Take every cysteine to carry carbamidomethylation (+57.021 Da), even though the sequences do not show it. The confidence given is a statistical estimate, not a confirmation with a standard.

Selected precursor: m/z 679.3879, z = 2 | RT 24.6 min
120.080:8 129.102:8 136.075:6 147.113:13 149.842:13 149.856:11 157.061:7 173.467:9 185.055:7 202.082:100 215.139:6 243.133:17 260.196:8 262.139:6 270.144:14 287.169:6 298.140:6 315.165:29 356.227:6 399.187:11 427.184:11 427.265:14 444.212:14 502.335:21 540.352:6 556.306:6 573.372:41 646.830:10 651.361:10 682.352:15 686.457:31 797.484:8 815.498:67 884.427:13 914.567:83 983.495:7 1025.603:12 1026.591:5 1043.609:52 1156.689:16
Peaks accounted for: 129.102 y1-H2O, 147.113 y1, 185.055 b2-NH3, 202.082 b2, 215.139 int. LE-CO, 243.133 int. LE, 260.196 y2, 287.169 a3, 298.140 b3-NH3, 315.165 b3, 356.227 int. K(gg)L, 427.184 b4-NH3, 427.265 int. IAK(gg), 444.212 b4, 502.335 y3, 540.352 int. IAK(gg)L, 556.306 int. EIAK(gg), 573.372 y4, 686.457 y5, 797.484 y6-H2O, 815.498 y6, 914.567 y7, 1025.603 y8-H2O, 1026.591 y8-NH3, 1043.609 y8, 1156.689 y9
Interpretation: SNLEVEIAK(gg)LK
Conf.: high, 99%
Mods: a diglycine remnant of ubiquitin on K9; Formula: C59H104N16O20; Mass error: -0.0 ppm; Precursor neutral mass: 1356.761 Da

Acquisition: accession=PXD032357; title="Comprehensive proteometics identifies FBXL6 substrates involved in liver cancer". The sample was sourced from Mus musculus. The proteins had been digested by trypsin. Spectra from Orbitrap Fusion, fragmentation method HCD.